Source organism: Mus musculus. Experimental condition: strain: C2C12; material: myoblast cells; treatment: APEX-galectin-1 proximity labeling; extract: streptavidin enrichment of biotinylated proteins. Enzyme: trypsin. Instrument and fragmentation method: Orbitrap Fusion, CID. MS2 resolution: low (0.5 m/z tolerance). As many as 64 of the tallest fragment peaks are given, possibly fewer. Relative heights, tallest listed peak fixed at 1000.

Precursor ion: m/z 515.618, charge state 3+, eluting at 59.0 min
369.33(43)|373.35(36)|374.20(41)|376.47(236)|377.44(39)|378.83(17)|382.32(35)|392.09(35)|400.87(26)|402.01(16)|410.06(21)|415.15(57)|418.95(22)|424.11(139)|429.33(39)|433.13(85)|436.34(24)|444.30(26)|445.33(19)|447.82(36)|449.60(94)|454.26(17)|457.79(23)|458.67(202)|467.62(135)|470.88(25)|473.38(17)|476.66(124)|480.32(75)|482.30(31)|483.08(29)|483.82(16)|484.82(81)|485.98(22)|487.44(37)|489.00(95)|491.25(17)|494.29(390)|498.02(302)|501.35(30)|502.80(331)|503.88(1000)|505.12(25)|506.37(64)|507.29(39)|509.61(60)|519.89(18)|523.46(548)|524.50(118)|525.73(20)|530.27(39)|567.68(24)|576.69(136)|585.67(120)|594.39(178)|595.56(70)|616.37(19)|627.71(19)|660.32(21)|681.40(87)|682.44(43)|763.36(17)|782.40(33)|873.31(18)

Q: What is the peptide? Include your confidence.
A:
1. EK(+229.16)EM(+15.99)TSAFK(+229.16) 98%

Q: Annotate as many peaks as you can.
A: 376.47 -> y1+, 377.44 -> y1+ M+1, 424.11 -> b5-H2O++ or b5-NH3++, 433.13 -> b5++, 476.66 -> b6++, 487.44 -> b2+, 502.80 -> b7-H2O++, 523.46 -> y2+, 524.50 -> y2+ M+1, 585.67 -> b8++, 594.39 -> y3+, 595.56 -> y3+ M+1, 681.40 -> y4+, 682.44 -> y4+ M+1, 782.40 -> y5+

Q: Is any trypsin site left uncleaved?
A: After K2; 1 in total.